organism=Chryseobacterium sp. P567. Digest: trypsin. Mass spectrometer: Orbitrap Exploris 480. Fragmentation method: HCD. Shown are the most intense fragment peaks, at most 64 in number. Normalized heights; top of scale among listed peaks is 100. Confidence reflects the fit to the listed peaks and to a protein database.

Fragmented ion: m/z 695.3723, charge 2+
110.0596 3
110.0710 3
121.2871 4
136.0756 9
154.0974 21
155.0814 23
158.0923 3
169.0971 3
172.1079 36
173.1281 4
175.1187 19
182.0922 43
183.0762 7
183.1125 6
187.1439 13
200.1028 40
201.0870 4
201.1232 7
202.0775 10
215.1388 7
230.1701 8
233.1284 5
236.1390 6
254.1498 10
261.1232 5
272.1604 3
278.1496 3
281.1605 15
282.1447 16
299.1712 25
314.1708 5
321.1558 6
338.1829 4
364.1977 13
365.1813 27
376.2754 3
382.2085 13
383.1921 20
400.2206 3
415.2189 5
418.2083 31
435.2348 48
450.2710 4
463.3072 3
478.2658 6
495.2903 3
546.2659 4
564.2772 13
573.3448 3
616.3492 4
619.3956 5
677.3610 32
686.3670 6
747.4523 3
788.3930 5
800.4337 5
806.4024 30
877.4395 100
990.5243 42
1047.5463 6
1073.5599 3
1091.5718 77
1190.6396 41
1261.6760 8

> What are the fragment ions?
877.4395: y7 | 1091.5718: y9 | 435.2348: y3 | 182.0922: b2-18 | 990.5243: y8 | 1190.6396: y10 | 200.1028: b2 | 172.1079: a2 | 677.3610: y5 | 418.2083: y3-17 | 806.4024: y6 | 299.1712: b3 | 383.1921: b4-17 | 175.1187: y1 | 282.1447: b3-17 | 281.1605: b3-18 | 564.2772: y4 | 187.1439: internal TI-28 | 382.2085: b4-18 | 254.1498: internal AVT-18 | 136.0756: imm Y | 1261.6760: y11 | 183.0762: b2-17 | 201.1232: internal VT | 215.1388: internal TI | 686.3670: prec-18^2 | 321.1558: y2-17 | 183.1125: internal VT-18 | 314.1708: internal IAE | 415.2189: internal TIAE | 261.1232: internal PY | 233.1284: internal PY-28 | 788.3930: y6-18 | 201.0870: internal AE | 338.1829: y2 | 546.2659: y4-18 | 173.1281: internal VT-28 | 400.2206: b4 | 1073.5599: y9-18 | 158.0923: y1-17 | 495.2903: b5-18 | 272.1604: internal AVT

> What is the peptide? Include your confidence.
* QAVTIAEIEPYR: secure

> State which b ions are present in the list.
b2, b3 and b4.